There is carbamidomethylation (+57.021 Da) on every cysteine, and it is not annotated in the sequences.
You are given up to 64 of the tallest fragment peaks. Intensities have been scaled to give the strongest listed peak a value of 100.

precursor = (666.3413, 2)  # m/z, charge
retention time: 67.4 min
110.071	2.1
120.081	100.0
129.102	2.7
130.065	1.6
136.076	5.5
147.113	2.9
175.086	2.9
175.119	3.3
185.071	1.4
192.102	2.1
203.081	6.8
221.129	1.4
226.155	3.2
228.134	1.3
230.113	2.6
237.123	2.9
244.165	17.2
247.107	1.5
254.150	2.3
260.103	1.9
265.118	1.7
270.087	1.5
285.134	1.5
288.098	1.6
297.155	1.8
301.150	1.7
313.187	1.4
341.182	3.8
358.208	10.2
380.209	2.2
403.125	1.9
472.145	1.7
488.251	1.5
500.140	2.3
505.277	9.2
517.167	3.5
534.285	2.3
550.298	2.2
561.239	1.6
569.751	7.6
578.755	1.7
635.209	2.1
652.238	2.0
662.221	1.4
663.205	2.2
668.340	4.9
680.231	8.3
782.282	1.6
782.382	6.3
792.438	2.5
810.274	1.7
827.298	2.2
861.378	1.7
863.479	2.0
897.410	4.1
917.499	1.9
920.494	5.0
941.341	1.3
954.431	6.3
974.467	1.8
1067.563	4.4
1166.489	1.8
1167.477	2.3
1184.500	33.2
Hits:
1) YTFGAK(+114.04)FIDR (0.99)
Mods: a diglycine remnant of ubiquitin on K6 | Molecular formula: C62H90N16O17 | Intensity explained: 42% | Bond coverage: 6 of 9 | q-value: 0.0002 | Protein match: Cullin-1 (A0A0F7SSL9) | Location: 116-125 | Precursor neutral mass: 1330.668 Da
Annotated peaks:
ion	m/z
y1	175.12
y4	550.30
y5	792.44
y6	863.48
y7	920.49
y8	1067.56
y8++	534.29
b2	265.12
b6	782.38
b2-H2O	247.11
a2	237.12
imm. F	120.08
imm. Y	136.08

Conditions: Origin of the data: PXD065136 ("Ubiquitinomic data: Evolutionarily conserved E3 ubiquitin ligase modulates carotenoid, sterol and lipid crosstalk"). The sample was prepared from Phaffia rhodozyma. Recorded for this sample: strain: CBS 6938; genotype: wild type; material: cells; time: 12 h culture; extract: K-ε-GG ubiquitin remnant peptide enrichment. The proteins had been digested by trypsin. Instrument: Q Exactive HF-X, HCD.